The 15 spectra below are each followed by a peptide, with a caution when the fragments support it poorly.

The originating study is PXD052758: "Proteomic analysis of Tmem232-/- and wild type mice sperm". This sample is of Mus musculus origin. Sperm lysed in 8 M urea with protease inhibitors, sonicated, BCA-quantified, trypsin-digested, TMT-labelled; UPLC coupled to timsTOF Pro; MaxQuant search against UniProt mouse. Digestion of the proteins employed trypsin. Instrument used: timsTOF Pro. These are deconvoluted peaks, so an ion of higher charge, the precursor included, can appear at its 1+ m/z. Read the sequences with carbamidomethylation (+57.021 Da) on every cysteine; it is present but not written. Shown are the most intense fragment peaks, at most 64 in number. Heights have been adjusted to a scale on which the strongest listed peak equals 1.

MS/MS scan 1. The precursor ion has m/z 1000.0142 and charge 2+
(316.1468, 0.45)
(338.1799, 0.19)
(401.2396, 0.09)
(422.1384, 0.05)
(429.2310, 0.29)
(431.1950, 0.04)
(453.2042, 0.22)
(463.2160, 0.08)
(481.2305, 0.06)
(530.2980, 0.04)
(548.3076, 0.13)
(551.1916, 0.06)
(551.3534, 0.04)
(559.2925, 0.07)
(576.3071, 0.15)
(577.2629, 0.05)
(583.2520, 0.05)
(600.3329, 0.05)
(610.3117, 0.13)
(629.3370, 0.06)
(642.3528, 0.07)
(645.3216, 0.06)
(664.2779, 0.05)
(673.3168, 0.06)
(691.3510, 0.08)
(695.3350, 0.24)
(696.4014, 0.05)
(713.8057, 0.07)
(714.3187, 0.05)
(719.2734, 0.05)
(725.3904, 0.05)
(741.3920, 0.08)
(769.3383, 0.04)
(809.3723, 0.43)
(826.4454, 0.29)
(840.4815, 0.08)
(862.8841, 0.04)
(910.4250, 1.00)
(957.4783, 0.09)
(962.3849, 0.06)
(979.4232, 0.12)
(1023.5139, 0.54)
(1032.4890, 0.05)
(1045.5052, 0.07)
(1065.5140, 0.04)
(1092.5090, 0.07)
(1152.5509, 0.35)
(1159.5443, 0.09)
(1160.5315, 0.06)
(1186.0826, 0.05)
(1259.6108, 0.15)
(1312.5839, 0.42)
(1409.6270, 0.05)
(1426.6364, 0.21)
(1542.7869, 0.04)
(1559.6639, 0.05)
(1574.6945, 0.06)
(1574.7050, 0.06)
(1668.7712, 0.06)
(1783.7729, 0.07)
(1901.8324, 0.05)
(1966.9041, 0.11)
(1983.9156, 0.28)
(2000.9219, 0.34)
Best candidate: NTLEGLLVDSMPSPEQLR
How sure: possible, 60%
Ion assignments: [(610.31, "b6-H2O+"), (642.35, "y5+"), (826.45, "y7+"), (840.48, "b8+"), (957.48, "y8+"), (1159.54, "y10+")]

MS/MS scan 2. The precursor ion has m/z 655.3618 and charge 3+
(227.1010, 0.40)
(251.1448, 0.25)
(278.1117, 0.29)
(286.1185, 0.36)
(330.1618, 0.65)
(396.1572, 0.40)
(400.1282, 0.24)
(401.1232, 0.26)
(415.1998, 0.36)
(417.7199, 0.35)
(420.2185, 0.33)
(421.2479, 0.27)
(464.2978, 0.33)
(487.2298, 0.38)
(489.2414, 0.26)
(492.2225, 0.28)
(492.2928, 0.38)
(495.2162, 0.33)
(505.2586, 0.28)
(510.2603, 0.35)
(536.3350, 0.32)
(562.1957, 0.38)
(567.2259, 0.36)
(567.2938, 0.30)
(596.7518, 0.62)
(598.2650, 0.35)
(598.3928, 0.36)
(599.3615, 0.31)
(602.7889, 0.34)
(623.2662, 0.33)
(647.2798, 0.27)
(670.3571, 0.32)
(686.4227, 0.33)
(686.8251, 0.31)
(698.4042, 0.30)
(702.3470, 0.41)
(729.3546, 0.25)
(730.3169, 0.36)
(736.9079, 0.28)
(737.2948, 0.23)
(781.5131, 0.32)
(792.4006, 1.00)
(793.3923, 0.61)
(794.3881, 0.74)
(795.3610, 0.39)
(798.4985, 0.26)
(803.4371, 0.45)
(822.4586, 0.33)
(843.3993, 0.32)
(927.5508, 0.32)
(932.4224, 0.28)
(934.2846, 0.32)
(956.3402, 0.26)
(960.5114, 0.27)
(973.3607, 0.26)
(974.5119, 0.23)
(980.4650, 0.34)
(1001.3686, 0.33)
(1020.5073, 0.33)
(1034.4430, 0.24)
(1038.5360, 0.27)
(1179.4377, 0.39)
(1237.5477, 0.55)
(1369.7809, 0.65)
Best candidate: ALAHVLSEESELSPLLQK
How sure: possible, 60%
Ion assignments: [(464.30, "a5+"), (492.29, "b5+"), (510.26, "b10-H2O++"), (598.39, "y5+"), (803.44, "b8-H2O+"), (927.55, "y8+")]

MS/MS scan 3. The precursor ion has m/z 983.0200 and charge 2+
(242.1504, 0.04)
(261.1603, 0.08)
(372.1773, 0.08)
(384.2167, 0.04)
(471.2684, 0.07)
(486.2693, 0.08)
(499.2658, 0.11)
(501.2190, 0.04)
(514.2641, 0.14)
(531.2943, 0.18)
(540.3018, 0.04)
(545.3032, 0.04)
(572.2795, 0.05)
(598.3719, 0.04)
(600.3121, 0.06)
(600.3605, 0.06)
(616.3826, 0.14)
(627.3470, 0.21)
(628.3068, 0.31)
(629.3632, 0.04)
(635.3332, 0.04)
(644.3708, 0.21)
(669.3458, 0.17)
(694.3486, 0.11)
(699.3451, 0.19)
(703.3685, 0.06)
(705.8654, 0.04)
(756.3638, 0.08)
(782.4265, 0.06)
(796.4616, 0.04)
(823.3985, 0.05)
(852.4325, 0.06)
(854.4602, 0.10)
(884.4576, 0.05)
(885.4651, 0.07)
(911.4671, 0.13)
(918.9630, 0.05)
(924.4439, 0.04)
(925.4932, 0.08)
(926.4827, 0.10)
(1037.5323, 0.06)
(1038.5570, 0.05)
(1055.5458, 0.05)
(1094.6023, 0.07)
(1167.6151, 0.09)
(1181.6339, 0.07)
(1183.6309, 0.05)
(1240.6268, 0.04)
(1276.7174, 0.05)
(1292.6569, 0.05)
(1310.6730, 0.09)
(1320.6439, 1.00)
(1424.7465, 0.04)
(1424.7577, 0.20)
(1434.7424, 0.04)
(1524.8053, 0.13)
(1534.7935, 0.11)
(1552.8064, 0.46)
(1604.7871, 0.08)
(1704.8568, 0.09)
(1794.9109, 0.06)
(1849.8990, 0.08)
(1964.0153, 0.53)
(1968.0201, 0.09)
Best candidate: LFVGNLPADITEDEFKR selected as M+1
How sure: probable, 90%
Ion assignments: [(261.16, "b2+"), (514.26, "b5-NH3+"), (531.29, "b5+"), (616.38, "a6+"), (627.35, "b6-NH3+"), (644.37, "b6+"), (694.35, "y5+"), (823.40, "y6+"), (852.43, "y15++"), (924.44, "y7+"), (1037.53, "y8+"), (1320.64, "y11+"), (1604.79, "y14+"), (1964.02, "precursor+")]

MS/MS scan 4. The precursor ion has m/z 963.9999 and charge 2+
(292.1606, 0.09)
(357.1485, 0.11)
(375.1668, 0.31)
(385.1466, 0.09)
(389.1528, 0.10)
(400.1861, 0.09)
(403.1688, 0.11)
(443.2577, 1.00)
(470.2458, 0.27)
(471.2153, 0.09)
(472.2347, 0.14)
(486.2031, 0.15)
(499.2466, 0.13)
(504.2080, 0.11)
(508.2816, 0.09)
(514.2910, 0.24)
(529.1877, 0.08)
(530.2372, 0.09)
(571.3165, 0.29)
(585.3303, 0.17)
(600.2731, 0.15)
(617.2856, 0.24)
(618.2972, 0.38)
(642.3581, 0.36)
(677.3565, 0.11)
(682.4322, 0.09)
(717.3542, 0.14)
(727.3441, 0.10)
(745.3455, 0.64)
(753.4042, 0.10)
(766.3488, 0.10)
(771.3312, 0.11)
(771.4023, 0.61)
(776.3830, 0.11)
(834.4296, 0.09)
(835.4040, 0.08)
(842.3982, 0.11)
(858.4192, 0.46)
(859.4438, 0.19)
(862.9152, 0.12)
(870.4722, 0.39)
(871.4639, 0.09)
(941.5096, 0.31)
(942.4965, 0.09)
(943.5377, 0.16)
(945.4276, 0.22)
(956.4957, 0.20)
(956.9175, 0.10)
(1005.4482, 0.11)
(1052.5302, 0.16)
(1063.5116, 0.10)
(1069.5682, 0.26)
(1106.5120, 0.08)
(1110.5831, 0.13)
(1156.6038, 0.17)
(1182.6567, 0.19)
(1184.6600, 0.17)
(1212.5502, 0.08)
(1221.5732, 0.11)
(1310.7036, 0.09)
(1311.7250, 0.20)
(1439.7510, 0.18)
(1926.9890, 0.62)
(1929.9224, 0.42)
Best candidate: CLTLEQLQAVEAGAPQAK
How sure: confident, 99%
Ion assignments: [(375.17, "b3+"), (443.26, "y4+"), (470.25, "b4-H2O+"), (514.29, "y5+"), (571.32, "y6+"), (617.29, "b5+"), (642.36, "y7+"), (727.34, "b6-H2O+"), (745.35, "b6+"), (771.40, "y8+"), (870.47, "y9+"), (941.51, "y10+"), (1052.53, "y11-NH3+"), (1069.57, "y11+"), (1156.60, "b10+"), (1182.66, "y12+"), (1310.70, "y13+"), (1439.75, "y14+"), (1926.99, "precursor+")]

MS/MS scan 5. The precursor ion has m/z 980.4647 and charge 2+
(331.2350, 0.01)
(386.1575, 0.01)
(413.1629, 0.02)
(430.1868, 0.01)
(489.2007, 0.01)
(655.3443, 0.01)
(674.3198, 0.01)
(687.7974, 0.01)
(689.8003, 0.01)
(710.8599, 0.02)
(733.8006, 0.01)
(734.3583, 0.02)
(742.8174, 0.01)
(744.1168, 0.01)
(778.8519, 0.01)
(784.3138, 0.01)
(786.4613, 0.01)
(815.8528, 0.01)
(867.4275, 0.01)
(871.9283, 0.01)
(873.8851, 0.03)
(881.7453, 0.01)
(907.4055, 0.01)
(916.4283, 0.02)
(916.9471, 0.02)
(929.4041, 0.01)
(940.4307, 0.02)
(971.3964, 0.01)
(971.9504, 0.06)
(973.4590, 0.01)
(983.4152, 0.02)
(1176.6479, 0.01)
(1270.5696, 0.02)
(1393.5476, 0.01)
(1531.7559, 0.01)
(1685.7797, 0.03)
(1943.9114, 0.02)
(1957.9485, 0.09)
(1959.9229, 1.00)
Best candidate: GAPAEDQDCGRLPDFIAK
How sure: probable, 90%
Ion assignments: [(331.24, "y3+"), (784.31, "b8+"), (907.41, "b17++"), (916.43, "y16++"), (971.95, "precursor-NH3++"), (1270.57, "b12+"), (1959.92, "precursor+")]

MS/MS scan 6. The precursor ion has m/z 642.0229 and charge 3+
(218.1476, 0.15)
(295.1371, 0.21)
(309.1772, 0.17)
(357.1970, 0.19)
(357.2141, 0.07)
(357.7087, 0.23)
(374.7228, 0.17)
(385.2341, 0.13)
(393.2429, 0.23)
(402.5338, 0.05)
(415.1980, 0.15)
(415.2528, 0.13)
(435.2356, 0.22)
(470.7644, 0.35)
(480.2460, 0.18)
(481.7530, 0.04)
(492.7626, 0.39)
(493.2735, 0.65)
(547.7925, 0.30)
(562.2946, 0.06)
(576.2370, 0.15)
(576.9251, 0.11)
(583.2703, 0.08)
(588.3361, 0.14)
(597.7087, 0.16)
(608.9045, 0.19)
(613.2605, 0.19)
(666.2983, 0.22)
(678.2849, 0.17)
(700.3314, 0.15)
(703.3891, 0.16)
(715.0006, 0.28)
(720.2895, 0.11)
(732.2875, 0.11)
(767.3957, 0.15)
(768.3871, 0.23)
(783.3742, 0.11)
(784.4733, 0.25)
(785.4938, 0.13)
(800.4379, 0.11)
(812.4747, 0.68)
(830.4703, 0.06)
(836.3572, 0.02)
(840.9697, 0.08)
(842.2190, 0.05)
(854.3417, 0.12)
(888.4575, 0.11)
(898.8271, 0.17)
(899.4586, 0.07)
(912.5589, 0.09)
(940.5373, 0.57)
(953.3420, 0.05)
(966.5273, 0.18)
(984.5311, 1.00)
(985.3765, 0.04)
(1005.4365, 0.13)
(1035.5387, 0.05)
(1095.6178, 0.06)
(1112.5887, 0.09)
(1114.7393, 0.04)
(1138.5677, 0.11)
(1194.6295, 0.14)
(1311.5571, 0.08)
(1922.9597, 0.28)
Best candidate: RALQEFPAAARDLNVPR
How sure: possible, 50%
Ion assignments: [(357.20, "y6++"), (470.76, "y8++"), (492.76, "b9++"), (768.39, "b14-H2O++"), (940.54, "y8+"), (984.53, "b9+"), (1194.63, "b11-NH3+")]

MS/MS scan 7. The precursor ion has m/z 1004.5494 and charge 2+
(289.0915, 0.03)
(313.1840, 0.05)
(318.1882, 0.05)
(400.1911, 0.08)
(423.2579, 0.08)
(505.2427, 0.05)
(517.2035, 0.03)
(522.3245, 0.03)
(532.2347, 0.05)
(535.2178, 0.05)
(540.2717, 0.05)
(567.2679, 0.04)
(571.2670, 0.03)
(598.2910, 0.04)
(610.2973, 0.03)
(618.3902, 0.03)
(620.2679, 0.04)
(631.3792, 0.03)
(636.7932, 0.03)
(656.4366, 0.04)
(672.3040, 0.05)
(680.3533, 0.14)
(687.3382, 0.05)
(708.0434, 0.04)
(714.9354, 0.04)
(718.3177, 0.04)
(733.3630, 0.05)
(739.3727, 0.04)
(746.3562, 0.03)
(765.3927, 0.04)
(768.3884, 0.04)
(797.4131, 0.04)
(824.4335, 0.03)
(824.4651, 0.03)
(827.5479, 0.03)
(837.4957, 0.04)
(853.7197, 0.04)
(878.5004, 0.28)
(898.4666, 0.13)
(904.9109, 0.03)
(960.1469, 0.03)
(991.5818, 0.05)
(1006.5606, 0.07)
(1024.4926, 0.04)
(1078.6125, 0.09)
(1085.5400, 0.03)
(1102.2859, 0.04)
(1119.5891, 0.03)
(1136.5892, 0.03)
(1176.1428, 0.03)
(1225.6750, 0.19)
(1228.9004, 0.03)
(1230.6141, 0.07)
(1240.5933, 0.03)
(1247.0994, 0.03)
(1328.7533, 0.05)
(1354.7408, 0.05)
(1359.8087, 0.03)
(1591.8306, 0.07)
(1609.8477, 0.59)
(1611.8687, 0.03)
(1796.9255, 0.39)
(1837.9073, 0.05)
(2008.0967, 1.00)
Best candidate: HVVCALSGGVDSAVAALLLR
How sure: possible, 60%
Ion assignments: [(318.19, "b3-H2O+"), (567.27, "b5+"), (656.44, "y6+"), (680.35, "b6+"), (1328.75, "y14+"), (2008.10, "precursor+")]

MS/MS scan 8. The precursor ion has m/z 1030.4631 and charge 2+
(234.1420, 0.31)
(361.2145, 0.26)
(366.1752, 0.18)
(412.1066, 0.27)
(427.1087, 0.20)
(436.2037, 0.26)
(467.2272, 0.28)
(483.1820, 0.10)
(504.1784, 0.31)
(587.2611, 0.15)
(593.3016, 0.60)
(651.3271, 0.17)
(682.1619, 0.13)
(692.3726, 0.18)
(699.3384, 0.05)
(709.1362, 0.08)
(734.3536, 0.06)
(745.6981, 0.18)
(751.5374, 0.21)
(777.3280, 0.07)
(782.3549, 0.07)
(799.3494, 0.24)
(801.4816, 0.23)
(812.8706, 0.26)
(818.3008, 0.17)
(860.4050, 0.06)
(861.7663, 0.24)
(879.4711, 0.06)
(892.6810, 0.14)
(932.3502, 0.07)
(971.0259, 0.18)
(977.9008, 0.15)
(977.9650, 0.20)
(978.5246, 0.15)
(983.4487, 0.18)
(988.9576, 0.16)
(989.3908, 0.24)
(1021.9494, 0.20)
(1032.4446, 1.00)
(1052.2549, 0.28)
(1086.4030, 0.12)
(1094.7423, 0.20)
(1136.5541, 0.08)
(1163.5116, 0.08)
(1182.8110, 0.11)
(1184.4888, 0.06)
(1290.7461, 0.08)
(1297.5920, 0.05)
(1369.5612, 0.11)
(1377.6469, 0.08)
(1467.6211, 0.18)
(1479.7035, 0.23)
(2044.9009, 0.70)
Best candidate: HDLQVVANVCDCNVSDSK
How sure: probable, 90%
Ion assignments: [(234.14, "y2+"), (366.18, "b3+"), (436.20, "y4+"), (593.30, "b5+"), (692.37, "b6+"), (812.87, "b14++"), (1021.95, "precursor-NH3++"), (1136.55, "b10+"), (1467.62, "y13+")]

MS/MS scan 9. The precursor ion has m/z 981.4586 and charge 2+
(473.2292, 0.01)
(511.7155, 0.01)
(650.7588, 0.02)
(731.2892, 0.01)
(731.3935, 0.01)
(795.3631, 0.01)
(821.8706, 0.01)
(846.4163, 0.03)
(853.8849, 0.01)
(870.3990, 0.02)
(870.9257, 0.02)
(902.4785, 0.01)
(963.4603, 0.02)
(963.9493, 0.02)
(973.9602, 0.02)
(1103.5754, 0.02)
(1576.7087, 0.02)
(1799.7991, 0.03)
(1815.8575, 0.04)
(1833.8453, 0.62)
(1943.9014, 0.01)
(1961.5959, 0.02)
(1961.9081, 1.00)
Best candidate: GAPGPSTCMKENQLESQK
How sure: possible, 60%
Ion assignments: [(473.23, "y4-H2O+"), (846.42, "y7+"), (1103.58, "y9+"), (1815.86, "y16-H2O+"), (1833.85, "y16+"), (1961.91, "precursor+")]

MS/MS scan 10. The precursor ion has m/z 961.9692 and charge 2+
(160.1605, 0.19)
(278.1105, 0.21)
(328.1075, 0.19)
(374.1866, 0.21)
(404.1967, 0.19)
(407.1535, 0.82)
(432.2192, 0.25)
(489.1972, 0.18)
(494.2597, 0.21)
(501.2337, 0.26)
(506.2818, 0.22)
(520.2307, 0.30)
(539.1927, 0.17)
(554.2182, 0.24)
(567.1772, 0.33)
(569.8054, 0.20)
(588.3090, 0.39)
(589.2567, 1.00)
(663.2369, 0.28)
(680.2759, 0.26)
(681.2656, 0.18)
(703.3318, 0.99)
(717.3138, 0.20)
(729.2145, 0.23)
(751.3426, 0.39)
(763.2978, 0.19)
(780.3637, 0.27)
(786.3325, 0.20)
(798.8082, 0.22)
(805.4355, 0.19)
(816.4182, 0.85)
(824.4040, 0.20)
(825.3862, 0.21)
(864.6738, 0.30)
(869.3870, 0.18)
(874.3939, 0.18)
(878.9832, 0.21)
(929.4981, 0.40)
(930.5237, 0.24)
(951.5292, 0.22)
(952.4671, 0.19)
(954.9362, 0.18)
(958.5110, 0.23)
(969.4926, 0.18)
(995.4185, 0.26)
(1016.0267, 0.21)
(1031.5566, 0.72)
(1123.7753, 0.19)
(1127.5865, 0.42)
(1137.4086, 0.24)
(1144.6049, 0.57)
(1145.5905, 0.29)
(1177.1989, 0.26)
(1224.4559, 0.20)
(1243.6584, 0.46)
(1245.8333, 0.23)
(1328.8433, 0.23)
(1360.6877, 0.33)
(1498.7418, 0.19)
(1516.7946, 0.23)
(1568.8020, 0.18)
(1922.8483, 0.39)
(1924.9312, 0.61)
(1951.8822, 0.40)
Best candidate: NYECLVNTLLDGVEQR
How sure: confident, 99%
Ion assignments: [(278.11, "b2+"), (407.15, "b3+"), (432.22, "y3+"), (539.19, "a4+"), (567.18, "b4+"), (588.31, "y5+"), (663.24, "b5-NH3+"), (680.28, "b5+"), (703.33, "y6+"), (816.42, "y7+"), (929.50, "y8+"), (1127.59, "y10-NH3+"), (1144.60, "y10+"), (1243.66, "y11+"), (1498.74, "y13-H2O+"), (1516.79, "y13+")]

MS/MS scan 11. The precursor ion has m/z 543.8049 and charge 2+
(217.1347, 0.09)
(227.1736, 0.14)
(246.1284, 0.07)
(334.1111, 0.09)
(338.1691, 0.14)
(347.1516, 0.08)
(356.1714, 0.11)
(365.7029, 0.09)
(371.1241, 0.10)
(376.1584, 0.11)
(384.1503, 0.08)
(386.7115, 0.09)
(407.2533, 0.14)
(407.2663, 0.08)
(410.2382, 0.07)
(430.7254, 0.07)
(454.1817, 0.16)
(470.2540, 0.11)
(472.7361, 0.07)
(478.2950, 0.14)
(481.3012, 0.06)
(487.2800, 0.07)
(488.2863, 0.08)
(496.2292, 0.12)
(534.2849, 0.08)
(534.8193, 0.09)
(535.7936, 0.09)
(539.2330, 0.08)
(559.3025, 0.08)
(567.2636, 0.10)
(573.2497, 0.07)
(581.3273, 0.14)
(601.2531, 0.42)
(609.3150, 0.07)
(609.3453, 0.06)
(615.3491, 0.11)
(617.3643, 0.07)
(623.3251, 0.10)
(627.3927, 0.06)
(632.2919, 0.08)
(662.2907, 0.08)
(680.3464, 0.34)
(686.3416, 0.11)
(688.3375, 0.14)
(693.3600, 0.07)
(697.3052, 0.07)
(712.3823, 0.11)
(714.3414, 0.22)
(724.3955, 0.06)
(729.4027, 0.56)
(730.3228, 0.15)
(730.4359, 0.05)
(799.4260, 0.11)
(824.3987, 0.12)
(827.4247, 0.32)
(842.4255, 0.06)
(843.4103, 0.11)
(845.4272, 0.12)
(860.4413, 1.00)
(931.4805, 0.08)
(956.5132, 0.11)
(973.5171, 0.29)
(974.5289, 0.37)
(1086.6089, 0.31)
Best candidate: LLMNHAFIK
How sure: confident, 99%
Ion assignments: [(227.17, "b2+"), (356.17, "internal HAF"), (407.27, "y3+"), (430.73, "y7++"), (454.18, "internal MNHA"), (478.30, "y4+"), (496.23, "internal LMNH"), (609.32, "b5+"), (615.35, "y5+"), (680.35, "b6+"), (712.38, "y6-NH3+"), (729.40, "y6+"), (799.43, "a7+"), (827.42, "b7+"), (843.41, "y7-NH3+"), (860.44, "y7+"), (956.51, "y8-NH3+"), (973.52, "y8+"), (1086.61, "precursor+")]

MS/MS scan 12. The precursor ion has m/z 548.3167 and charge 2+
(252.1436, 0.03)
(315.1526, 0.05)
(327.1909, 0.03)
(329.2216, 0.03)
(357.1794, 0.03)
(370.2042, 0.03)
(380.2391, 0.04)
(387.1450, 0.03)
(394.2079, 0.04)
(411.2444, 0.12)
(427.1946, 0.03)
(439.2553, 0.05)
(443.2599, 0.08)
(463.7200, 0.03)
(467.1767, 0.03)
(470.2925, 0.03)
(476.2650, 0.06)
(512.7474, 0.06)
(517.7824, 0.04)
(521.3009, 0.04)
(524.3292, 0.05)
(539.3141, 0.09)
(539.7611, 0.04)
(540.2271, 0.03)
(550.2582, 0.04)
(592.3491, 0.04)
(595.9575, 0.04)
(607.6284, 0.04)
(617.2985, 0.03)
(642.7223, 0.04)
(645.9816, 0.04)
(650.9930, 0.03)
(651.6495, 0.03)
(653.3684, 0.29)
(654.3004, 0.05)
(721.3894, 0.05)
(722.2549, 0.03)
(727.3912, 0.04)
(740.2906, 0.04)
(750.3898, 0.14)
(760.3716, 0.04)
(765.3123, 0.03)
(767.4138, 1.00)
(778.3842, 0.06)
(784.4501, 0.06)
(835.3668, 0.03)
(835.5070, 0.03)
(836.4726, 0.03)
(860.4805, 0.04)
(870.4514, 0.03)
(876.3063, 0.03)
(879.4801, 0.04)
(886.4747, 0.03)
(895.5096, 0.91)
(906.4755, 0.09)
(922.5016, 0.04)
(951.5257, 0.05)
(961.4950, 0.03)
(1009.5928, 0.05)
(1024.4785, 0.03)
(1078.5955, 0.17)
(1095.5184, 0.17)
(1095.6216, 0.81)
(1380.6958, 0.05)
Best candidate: SIKNEIVHR
How sure: confident, 99%
Ion assignments: [(327.19, "y5++"), (329.22, "b3+"), (411.24, "y3+"), (439.26, "y7-H2O++"), (443.26, "b4+"), (524.33, "y4+"), (539.31, "precursor-H2O++"), (653.37, "y5+"), (750.39, "y6-NH3+"), (767.41, "y6+"), (784.45, "b7+"), (895.51, "y7+"), (1095.62, "precursor+")]

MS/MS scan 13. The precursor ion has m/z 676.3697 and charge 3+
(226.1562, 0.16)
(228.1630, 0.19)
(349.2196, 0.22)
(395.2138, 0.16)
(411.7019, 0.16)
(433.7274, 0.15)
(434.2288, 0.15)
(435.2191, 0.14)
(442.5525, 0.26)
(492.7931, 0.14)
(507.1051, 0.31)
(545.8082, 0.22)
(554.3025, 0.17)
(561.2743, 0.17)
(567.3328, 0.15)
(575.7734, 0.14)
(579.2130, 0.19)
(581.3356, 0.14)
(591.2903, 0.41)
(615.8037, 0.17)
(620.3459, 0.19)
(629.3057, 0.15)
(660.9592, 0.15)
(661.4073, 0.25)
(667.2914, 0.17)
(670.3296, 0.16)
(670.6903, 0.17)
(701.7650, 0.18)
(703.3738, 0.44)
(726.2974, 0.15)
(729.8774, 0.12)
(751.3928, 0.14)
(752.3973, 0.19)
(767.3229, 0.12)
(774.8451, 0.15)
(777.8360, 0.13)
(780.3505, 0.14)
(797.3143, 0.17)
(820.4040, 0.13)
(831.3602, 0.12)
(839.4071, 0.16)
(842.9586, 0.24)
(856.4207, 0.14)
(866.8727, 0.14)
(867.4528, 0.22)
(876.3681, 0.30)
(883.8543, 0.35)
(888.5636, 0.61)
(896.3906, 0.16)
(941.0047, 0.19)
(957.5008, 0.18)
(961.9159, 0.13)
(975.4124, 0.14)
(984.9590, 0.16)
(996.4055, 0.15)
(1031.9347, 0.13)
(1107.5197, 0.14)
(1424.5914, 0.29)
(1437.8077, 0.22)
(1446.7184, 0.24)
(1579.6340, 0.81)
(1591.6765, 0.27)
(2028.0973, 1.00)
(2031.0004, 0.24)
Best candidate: KVKPQPPLSDAYLSGMPAK
How sure: probable, 90%
Ion assignments: [(433.73, "y8++"), (434.23, "y8++ 13C"), (545.81, "b10++"), (561.27, "y11-H2O++"), (581.34, "b11++"), (661.41, "b6-NH3+"), (670.69, "precursor-NH3+++"), (703.37, "y7+"), (888.56, "b8+"), (941.00, "b18++"), (1437.81, "b13+"), (1446.72, "y14+")]

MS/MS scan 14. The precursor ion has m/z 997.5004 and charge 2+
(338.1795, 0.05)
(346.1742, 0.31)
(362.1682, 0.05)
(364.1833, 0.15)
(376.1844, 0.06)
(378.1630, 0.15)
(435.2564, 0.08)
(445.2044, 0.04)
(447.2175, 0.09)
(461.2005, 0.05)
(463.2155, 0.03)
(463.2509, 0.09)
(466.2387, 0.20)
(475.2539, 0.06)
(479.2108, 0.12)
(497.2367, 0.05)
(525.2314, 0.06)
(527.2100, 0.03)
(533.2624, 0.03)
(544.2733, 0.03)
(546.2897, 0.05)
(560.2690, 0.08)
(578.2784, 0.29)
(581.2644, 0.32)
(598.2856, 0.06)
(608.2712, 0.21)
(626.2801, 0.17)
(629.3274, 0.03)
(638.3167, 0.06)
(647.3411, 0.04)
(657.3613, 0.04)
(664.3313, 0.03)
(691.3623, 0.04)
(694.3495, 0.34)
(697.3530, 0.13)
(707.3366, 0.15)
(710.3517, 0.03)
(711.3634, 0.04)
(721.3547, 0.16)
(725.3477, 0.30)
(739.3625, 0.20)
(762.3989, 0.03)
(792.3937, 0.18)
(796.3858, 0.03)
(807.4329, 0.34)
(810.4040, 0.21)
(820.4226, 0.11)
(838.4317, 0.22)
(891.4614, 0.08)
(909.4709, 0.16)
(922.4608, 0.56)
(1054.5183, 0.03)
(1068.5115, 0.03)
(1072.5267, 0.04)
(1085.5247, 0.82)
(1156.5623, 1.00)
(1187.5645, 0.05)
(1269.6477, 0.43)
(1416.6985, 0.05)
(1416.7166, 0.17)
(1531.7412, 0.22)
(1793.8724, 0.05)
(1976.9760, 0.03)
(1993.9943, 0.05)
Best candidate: VTYVDFLAYDILDQYR
How sure: confident, 99%
Ion assignments: [(338.18, "y2+"), (346.17, "b3-H2O+"), (362.17, "internal VDF"), (364.18, "b3+"), (376.18, "internal DFL"), (378.16, "internal YVD"), (435.26, "a4+"), (463.22, "internal LAYD"), (463.25, "b4+"), (466.24, "y3+"), (475.25, "internal VDFL"), (479.21, "internal TYVD"), (525.23, "internal YVDF"), (560.27, "b5-H2O+"), (578.28, "b5+"), (581.26, "y4+"), (694.35, "y5+"), (697.35, "a6+"), (707.34, "b6-H2O+"), (725.35, "b6+"), (807.43, "y6+"), (820.42, "b7-H2O+"), (838.43, "b7+"), (891.46, "b8-H2O+"), (909.47, "b8+"), (922.46, "y7+"), (1054.52, "b9-H2O+"), (1068.51, "y8-NH3+"), (1072.53, "b9+"), (1085.52, "y8+"), (1156.56, "y9+"), (1187.56, "b10+"), (1269.65, "y10+"), (1416.72, "y11+"), (1531.74, "y12+"), (1793.87, "y14+"), (1993.99, "precursor+")]

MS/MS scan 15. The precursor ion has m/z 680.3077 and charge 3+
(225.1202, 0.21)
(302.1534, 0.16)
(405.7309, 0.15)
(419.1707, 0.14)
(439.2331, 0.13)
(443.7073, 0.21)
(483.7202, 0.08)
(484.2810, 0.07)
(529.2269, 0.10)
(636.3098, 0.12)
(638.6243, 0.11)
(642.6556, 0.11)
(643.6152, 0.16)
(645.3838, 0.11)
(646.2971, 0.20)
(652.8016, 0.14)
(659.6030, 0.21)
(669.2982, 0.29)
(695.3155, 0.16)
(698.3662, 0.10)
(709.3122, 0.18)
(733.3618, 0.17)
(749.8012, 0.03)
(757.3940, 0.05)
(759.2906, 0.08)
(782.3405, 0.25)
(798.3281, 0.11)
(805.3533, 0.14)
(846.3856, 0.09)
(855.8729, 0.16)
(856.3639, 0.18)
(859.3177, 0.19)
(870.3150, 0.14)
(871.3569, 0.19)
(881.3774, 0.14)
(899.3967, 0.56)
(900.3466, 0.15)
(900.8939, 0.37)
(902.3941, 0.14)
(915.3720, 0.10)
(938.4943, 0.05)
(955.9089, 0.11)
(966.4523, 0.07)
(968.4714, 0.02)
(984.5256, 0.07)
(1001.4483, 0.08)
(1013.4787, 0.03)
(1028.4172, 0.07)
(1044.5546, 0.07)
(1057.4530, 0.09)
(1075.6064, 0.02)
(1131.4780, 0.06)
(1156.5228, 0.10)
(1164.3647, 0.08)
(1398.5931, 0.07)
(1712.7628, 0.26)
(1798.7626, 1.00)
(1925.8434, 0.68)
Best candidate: IQSTLHCCGVTNYGDWK
How sure: probable, 90%
Ion assignments: [(225.12, "b2-NH3+"), (439.23, "internal STLH"), (529.23, "b9++"), (782.34, "y6+"), (805.35, "y13++"), (855.87, "y14++"), (899.40, "y15++"), (1057.45, "b9+"), (1156.52, "b10+"), (1925.84, "y16+")]